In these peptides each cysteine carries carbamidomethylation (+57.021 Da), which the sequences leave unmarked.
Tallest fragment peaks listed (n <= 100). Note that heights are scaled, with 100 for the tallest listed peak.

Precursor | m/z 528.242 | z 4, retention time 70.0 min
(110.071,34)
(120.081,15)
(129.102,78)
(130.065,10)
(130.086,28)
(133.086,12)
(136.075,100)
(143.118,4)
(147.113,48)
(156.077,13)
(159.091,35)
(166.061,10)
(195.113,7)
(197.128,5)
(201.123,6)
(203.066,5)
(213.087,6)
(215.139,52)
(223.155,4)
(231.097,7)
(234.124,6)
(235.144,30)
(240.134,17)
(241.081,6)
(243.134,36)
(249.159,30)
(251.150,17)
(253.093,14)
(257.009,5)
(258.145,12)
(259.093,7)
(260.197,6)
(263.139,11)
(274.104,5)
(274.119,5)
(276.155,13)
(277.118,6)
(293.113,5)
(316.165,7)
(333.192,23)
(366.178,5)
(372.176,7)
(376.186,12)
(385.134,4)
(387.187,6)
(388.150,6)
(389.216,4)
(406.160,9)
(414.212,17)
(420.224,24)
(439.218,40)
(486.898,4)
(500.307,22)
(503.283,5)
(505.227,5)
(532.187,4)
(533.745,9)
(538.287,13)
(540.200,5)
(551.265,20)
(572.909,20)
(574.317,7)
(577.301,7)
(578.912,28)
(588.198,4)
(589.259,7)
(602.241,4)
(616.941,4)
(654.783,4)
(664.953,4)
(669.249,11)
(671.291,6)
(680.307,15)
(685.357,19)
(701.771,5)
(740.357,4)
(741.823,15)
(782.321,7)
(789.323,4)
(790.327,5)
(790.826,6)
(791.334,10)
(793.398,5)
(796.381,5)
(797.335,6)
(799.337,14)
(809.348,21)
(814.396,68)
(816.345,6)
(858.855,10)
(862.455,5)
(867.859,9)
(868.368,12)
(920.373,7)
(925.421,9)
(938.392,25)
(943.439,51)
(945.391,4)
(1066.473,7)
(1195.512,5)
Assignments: 147.113 (y1 +K), 333.192 (y2 +W), 420.224 (y3 +S), 551.265 (y4 +M), 680.307 (y5 +E), 809.348 (y6 +E), 938.392 (y7 +E), 533.745 (y8^2 +K), 741.823 (y12^2), 799.337 (y13^2 +N[Deamidated]), 867.859 (y14^2 +H), 578.912 (y14^3), 263.139 (b2 +VY), 129.102 (y1-18), 130.086 (y1-17), 316.165 (y2-17), 791.334 (y6-18), 920.373 (y7-18), 589.259 (y9-18^2), 790.327 (y13-18^2), 790.826 (y13-17^2), 858.855 (y14-18^2), 235.144 (a2), 274.104 (N[Deamidated]GT internal), 366.178 (IHN[Deamidated] internal), 387.187 (EEK internal), 414.212 (YIH internal), 110.071 (imm H), 136.075 (imm Y), 159.091 (imm W), 868.368 (y14^2 iso1)
Candidate peptides:
1. VYIHN[Deamidated]GTEEKEEEMSWK - 0.99
Modifications: deamidation on N5
Formula: C92H136N22O33S
Cleavages seen: 12 of 16
From protein: BRISC and BRCA1-A complex member 1 (BABAM1, Q9NWV8)
Taxon: Homo sapiens
Observed mass: 2108.939 Da

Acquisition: This sample is of Homo sapiens origin. Experimental condition: clinical group: histologically normal; time: adult; material: B cells; extract: basic reversed-phase peptide fractionation; method: basic reversed-phase fractionation, LTQ Orbitrap Elite; fraction: 23. Fragmentation = HCD.